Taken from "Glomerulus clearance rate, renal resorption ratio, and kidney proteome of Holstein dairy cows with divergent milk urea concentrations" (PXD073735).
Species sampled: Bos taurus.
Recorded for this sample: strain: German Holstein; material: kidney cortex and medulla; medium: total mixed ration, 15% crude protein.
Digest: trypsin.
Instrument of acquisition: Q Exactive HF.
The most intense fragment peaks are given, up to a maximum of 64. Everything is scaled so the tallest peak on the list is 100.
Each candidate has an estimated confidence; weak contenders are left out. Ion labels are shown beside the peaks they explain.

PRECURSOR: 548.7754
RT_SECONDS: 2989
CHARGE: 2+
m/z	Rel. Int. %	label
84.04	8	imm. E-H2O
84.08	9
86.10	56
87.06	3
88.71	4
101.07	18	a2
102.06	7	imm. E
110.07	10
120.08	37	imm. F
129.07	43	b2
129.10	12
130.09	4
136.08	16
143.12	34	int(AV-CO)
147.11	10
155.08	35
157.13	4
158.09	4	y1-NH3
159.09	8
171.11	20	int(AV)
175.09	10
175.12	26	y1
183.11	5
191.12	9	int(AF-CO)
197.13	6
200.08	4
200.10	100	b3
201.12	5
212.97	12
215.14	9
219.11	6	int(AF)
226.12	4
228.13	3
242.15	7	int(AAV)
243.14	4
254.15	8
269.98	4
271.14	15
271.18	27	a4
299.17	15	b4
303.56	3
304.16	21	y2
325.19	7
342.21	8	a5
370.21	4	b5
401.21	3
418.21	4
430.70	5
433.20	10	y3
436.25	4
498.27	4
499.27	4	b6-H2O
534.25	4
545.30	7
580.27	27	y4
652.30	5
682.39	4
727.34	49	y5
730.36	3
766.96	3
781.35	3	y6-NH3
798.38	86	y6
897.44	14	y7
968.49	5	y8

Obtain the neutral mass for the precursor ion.
From (m/z − 1.00728) × 2 we get 1095.536 Da.

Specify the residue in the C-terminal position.
Arginine (R).

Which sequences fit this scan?
GAAVAFFEER, confident